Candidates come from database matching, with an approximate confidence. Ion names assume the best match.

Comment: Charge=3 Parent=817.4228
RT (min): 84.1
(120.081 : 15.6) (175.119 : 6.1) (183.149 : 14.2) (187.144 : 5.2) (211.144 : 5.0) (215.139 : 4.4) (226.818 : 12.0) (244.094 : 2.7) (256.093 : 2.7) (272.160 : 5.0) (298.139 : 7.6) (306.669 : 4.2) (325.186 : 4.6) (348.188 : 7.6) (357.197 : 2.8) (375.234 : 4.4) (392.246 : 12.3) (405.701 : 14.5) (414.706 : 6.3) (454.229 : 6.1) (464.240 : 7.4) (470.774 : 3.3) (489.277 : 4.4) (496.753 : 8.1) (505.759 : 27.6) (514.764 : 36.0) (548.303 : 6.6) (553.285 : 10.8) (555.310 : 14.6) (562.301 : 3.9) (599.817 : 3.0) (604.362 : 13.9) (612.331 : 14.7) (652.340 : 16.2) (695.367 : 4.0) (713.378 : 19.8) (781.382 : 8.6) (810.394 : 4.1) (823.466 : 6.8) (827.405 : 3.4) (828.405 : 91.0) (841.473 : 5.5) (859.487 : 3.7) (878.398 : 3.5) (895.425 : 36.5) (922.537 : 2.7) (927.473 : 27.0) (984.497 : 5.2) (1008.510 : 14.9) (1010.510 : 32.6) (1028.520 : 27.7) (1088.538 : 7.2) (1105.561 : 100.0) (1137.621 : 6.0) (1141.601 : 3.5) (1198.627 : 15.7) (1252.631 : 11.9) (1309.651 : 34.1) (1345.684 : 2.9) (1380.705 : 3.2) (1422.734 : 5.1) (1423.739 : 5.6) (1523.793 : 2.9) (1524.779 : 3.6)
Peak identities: 175.119 = y1 | 375.234 = y3 | 489.277 = y4 | 652.340 = y5 | 781.382 = y6 | 895.425 = y7 | 1008.510 = y8 | 1105.561 = y9 | 553.285 = y9 2+ | 1252.631 = y10 | 1309.651 = y11 | 1422.734 = y12 | 1523.793 = y13 | 392.246 = b1 | 555.310 = b2 | 612.331 = b3 | 713.378 = b4 | 828.405 = b5 | 927.473 = b6 | 1028.520 = b7 | 1141.601 = b8 | 1198.627 = b9 | 1345.684 = b10 | 878.398 = y7-NH3 | 1088.538 = y9-NH3 | 695.367 = b4-H2O | 810.394 = b5-H2O | 1010.510 = b7-H2O | 183.149 = internal PI-CO | 187.144 = internal TL-CO | 211.144 = internal PI | 215.139 = internal TL | 244.094 = internal NE | 272.160 = internal TLG | 325.186 = internal PIN | 454.229 = internal PINE | 120.081 = F immonium | 1423.739 = y12 isotope
Ranking:
1) (tmtpro)-SYGTDVTLGFPINEYNSLR | almost certain
PTMs: a TMTpro tag on the N-terminus | Chemical formula: C104[13C]7H169N25[15N]2O35 | Monoisotopic mass: 2449.2450 Da | Precursor mass error: +0.6 ppm | Share of listed intensity explained: 74% | Bonds covered: 17 of 18 | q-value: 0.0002

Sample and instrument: For digestion, trypsin was used. MS/MS acquired on Orbitrap Fusion Lumos.